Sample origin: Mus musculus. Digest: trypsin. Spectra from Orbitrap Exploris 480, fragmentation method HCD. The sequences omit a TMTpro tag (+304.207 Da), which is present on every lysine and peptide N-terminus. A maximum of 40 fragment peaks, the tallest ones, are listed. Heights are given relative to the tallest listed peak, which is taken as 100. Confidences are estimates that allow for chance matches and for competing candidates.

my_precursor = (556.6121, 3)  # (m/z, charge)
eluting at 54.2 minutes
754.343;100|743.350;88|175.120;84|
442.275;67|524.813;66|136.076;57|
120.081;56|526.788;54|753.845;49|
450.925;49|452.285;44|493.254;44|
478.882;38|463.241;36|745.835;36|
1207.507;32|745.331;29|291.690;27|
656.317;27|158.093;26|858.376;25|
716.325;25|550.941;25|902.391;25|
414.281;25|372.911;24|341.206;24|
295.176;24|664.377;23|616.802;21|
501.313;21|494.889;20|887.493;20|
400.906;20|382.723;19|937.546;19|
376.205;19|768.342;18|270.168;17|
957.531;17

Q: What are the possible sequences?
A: RGYEDSYGFNR (confidence 0.99)

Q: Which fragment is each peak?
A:
* 175.120 = y1
* 493.254 = y4
* 656.317 = y5
* 743.350 = y6
* 858.376 = y7
* 1207.507 = y10
* 341.206 = b3 2+
* 463.241 = b5 2+
* 616.802 = b8 2+
* 158.093 = y1-NH3
* 501.313 = b2-NH3
* 664.377 = b3-NH3
* 120.081 = Imm-F
* 136.076 = Imm-Y